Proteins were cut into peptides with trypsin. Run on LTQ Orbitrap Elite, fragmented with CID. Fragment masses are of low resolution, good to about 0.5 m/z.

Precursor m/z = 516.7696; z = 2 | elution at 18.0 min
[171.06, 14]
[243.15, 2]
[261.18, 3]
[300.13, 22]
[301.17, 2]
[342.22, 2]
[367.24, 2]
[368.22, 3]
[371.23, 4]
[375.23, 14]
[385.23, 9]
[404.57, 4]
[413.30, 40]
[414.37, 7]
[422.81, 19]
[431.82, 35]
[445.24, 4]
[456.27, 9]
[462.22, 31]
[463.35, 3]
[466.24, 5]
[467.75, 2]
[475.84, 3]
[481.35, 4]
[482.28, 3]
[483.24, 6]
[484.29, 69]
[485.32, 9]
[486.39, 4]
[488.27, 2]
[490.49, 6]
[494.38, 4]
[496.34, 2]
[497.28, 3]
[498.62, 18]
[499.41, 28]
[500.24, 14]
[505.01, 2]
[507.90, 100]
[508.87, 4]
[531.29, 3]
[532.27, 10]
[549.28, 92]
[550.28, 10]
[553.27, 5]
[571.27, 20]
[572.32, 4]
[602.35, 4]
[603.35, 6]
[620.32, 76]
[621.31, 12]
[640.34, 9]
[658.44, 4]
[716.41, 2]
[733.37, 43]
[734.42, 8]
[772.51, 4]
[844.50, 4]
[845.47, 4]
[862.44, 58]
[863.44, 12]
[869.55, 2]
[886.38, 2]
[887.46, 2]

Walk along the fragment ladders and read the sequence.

The precursor has m/z 516.7696 and charge 2+, which gives a neutral mass of 1031.525 Da.

y ladder, starting at 19.018 for water plus a proton, read from the C-terminus:
y2 261.18: +242.16 = possibly E + L/I, or K/Q + N (order not shown)
y3 375.23: +114.05 = N
y4 462.22: +86.99 = S
y5 549.28: +87.06 = S
y6 620.32: +71.04 = A
y7 733.37: +113.05 = L/I
y8 862.44: +129.07 = E
From the final y ion to the full peptide (MH+): 170.09 = possibly A + V, or G + L/I (order not shown)

b series, reading in from the N-terminus, initial value a proton (1.007):
b2 171.06: +170.05 = possibly A + V, or G + L/I (order not shown)
b3 300.13: +129.07 = E
b4 413.30: +113.17 = L/I
b5 484.29: +70.99 = A
b6 571.27: +86.98 = S
b7 658.44: +87.17 = S
b8 772.51: +114.07 = N
b9 886.38: +113.87 = N
Step from the final b ion to the whole peptide (MH+ - H2O): 128.14 = K/Q

From these steps alone: [170.05 Da]ELASSNN(K/Q). Leu and Ile weigh the same, so both are written L.

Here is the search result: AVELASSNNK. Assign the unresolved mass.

AV weighs 170.106, for the gap of 170.05.
The peptide's calculated mass is 1031.525 Da.

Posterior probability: 0.99
Matched peaks: 171.06 b2, 243.15 y2-H2O, 261.18 y2, 300.13 b3, 367.24 y7^2, 375.23 y3, 385.23 a4, 413.30 b4, 414.37 b4 isotope, 422.81 y8-H2O^2, 431.82 y8^2, 445.24 y4-NH3, 456.27 a5, 462.22 y4, 463.35 y4 isotope, 466.24 b5-H2O, 481.35 y9^2, 484.29 b5, 485.32 b5 isotope, 507.90 precursor-H2O^2, 531.29 y5-H2O, 532.27 y5-NH3, 549.28 y5, 550.28 y5 isotope, 553.27 b6-H2O, 571.27 b6, 572.32 b6 isotope, 602.35 y6-H2O, 603.35 y6-NH3, 620.32 y6, 621.31 y6 isotope, 640.34 b7-H2O, 658.44 b7, 716.41 y7-NH3, 733.37 y7, 734.42 y7 isotope, 772.51 b8, 844.50 y8-H2O, 862.44 y8, 863.44 y8 isotope, 886.38 b9